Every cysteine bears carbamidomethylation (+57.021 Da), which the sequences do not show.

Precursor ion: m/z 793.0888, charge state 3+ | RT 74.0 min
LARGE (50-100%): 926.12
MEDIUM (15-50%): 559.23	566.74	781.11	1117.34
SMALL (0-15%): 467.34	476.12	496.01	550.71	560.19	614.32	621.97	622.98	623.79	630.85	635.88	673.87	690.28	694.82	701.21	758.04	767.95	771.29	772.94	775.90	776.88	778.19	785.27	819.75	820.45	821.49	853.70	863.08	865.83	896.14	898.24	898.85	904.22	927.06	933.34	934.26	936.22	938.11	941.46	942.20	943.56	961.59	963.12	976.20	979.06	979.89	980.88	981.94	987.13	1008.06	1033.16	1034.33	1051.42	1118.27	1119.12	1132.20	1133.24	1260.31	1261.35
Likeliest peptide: ATIGFSGTQLGVQPSPVVAAFSSR [90%]
Elemental formula: C106H169N29O33
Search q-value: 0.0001
Interpreted peaks: b6-H2O or y11++ = 559.23, y11 = 1117.34, b12++ = 566.74, y11 isotope = 1118.27, b20++ = 941.46, y12++ = 623.79, y14++ = 701.21, b16++ = 771.29, y15++ = 758.04

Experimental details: The enzyme used for digestion was trypsin. Peptides were fragmented with CID. Fragment tolerance: 0.5 m/z.